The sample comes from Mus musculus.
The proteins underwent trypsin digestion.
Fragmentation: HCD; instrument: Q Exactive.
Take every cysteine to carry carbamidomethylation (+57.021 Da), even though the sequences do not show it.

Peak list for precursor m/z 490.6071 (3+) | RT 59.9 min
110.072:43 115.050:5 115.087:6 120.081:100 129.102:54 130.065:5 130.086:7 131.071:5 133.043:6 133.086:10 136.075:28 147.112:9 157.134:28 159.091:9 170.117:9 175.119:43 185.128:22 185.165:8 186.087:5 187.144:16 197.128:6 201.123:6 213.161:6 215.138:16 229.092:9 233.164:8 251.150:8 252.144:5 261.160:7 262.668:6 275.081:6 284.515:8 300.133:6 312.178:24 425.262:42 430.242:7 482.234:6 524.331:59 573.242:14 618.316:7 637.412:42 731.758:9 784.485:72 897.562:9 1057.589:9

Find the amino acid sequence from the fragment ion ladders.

Precursor (3+) at m/z 490.6071: neutral mass 1468.799 Da.

y series (read from the C-terminus; start 19.018, water plus a proton):
y1 175.119: +156.101 = R
y2 312.178: +137.059 = H
y3 425.262: +113.084 = L/I
y4 524.331: +99.069 = V
y5 637.412: +113.081 = L/I
y6 784.485: +147.073 = F
y7 897.562: +113.077 = L/I
y8 1057.589: +160.027 = C(+57.02)
Gap between the last y ion and the whole peptide (MH+): 412.22 = an unread stretch

b ladder, read from the N-terminal end, beginning with a proton (1.007):
b2 185.128: +184.121 = tentatively A + L/I, order unknown
b? 573.242: +388.114 = an unread stretch

b 185.128 plus y 1057.589 differs from the neutral mass plus two protons by 228.10 = tentatively D + L/I, or E + V, or M + P, or N + N, order unknown

Combined: {184.121}{228.10}CLFLVLHR. These steps give only the mass of each gap. Mass does not tell L from I, so L stands for either.

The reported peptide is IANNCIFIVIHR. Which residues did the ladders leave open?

184.121: IA, 184.121 by calculation
228.10: NN, 228.086 by calculation
Its calculated mass is 1468.797 Da, and the precursor gives 1468.799.

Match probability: 99%
Explained peaks: imm H = 110.072 | imm F = 120.081 | imm C(cam) = 133.043 | a2 = 157.134 | y1 = 175.119 | b2 = 185.128 | IV-CO internal = 185.165 | AN internal = 186.087 | IV internal = 213.161 | NN internal = 229.092 | IF-CO internal = 233.164 | IH internal = 251.150 | IF internal = 261.160 | y4++ = 262.668 | NC internal = 275.081 | y2 = 312.178 | y3 = 425.262 | y4 = 524.331 | b5 = 573.242 | y5 = 637.412 | y6 = 784.485 | y7 = 897.562 | y8 = 1057.589